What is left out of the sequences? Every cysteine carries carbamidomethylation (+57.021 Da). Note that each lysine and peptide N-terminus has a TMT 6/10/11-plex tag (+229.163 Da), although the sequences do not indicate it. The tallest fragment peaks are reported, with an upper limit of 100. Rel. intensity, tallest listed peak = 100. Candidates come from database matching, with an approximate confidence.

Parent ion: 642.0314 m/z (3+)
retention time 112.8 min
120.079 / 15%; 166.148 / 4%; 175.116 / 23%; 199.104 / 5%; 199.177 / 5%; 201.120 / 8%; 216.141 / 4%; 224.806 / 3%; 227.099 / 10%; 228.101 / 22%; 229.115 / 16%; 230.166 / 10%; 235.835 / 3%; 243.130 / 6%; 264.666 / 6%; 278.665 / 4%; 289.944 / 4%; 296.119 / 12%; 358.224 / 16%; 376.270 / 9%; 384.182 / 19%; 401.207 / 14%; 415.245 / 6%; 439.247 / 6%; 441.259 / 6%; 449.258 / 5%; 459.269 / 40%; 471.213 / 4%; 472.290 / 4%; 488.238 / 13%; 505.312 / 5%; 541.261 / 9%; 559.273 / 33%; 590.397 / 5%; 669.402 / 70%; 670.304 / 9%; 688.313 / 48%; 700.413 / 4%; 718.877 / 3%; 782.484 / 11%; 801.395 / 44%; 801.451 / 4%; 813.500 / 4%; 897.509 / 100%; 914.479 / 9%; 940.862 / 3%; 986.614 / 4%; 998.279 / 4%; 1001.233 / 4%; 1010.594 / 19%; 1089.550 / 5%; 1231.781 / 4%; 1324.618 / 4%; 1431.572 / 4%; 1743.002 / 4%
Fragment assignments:
175.116,y1+
401.207,y3+
488.238,y4+
559.273,y5+
688.313,y6+
801.395,y7+
914.479,y8+
358.224,b1+
459.269,b2+
669.402,b4+
782.484,b5+
897.509,b6+
1010.594,b7+
384.182,y3-NH3+
471.213,y4-NH3+
541.261,y5-H2O+
670.304,y6-H2O+
441.259,b2-H2O+
199.104,int TP
201.120,int ID-CO
227.099,int PE
229.115,int ID
243.130,int LE
439.247,int PLID
230.166,intact tag
Candidates: {"QTPLIDLLLEASPER": "99%"}
Formula: C83[13C]4H147N20[15N]O27
Calculated monoisotopic mass: 1923.0880 Da
Mass error: -8.1 ppm
Backbone bonds with an ion: 12 of 14
Order taken from the database: P3-L4, P13-E14

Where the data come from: Organism of origin: Mus musculus. Peptides were produced with trypsin as the protease. Fragment spectra were generated by HCD and measured on Orbitrap Exploris 240.